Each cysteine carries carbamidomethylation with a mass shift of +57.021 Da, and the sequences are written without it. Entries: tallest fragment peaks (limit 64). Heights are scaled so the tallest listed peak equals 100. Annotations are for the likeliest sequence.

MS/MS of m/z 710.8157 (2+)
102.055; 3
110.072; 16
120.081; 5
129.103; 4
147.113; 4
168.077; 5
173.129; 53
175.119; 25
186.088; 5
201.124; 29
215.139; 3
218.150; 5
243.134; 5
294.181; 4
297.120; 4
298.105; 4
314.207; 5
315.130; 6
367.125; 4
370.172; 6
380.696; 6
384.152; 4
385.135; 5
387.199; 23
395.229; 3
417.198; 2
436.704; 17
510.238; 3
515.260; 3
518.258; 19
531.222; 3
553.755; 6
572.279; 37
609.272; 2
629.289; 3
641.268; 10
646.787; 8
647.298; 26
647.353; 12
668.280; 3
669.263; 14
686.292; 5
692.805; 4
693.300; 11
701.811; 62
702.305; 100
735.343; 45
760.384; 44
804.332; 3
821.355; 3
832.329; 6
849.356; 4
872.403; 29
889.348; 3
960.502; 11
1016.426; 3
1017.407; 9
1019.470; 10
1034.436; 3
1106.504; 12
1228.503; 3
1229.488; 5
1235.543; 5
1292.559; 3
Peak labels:
* 702.305 = p-NH3++
* 701.811 = p-H2O++
* 735.343 = y6
* 572.279 = y5
* 872.403 = y7
* 175.119 = y1
* 387.199 = y3
* 436.704 = y7++
* 110.072 = imm(H)
* 669.263 = b6-NH3
* 1106.504 = y9
* 1019.470 = y8
* 1017.407 = b9-NH3
* 646.787 = y11++
* 370.172 = y3-NH3
* 315.130 = b3
* 553.755 = y9++
* 832.329 = b7-NH3
* 686.292 = b6
* 168.077 = b2-H2O
* 1229.488 = b11-NH3
* 1235.543 = y10
* 186.088 = b2
* 385.135 = b4-NH3
* 120.081 = imm(F)
* 297.120 = b3-H2O
* 384.152 = b4-H2O
* 849.356 = b7
* 298.105 = b3-NH3
* 515.260 = y4
* 668.280 = b6-H2O
* 1228.503 = b11-H2O
* 889.348 = b8-NH3
* 531.222 = b5-H2O
* 510.238 = y8++
* 1016.426 = b9-H2O
* 1034.436 = b9
* 1292.559 = y11
* 821.355 = a7
* 609.272 = y10-H2O++
Peptide: QGQ[+0.9840]SFHYGQPDR (firm)
PTMs: deamidation on Q3 | Intensity explained: 65% | Neutral mass: 1419.617 Da | Residues whose order the peaks leave open: P10-D11

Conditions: The material is from Homo sapiens. Experimental condition: material: saliva; clinical group: healthy; fraction: 7. Enzyme: trypsin. The technique used to fragment the peptides was HCD.